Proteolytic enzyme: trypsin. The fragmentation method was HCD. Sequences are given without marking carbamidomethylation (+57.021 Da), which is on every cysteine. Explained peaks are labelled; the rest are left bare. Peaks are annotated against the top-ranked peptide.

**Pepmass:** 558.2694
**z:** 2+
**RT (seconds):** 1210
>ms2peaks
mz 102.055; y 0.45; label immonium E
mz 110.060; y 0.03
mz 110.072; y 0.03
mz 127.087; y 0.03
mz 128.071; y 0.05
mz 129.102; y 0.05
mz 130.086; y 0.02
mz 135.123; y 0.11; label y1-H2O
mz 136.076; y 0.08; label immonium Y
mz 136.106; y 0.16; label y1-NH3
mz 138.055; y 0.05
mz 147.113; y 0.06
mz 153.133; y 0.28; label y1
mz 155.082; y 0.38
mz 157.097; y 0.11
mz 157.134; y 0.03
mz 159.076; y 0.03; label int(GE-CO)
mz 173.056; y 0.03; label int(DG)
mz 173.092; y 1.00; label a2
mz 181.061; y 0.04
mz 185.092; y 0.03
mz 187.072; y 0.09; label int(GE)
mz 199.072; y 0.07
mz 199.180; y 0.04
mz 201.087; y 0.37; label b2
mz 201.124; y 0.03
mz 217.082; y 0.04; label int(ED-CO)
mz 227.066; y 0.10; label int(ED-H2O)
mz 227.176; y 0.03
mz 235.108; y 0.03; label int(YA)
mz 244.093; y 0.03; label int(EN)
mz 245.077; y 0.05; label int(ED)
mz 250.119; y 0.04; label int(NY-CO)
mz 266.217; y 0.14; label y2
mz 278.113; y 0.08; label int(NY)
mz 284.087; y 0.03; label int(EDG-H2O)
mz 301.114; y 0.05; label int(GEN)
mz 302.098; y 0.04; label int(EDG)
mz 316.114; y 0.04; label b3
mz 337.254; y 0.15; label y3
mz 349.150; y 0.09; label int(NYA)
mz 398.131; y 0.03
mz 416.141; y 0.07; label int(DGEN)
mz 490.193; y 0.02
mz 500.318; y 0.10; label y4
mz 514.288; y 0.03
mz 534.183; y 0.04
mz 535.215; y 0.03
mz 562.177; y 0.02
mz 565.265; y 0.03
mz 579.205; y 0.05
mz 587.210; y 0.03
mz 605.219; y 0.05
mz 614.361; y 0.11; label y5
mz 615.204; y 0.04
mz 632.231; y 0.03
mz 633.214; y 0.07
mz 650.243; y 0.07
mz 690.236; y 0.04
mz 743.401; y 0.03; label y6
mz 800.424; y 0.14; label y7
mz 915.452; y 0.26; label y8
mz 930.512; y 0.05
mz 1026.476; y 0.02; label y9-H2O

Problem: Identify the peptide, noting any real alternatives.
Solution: AEDGENYAIK[Label:13C(6)] [very high]

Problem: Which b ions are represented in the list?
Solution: b2 and b3.

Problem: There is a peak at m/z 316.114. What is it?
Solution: The signal at m/z 316.114 is annotated b3: the first 3 residues (AED), charge 1+.

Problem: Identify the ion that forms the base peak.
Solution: Ion a2 is the peak at m/z 173.092: the first 2 residues (AE), charge 1+, minus CO.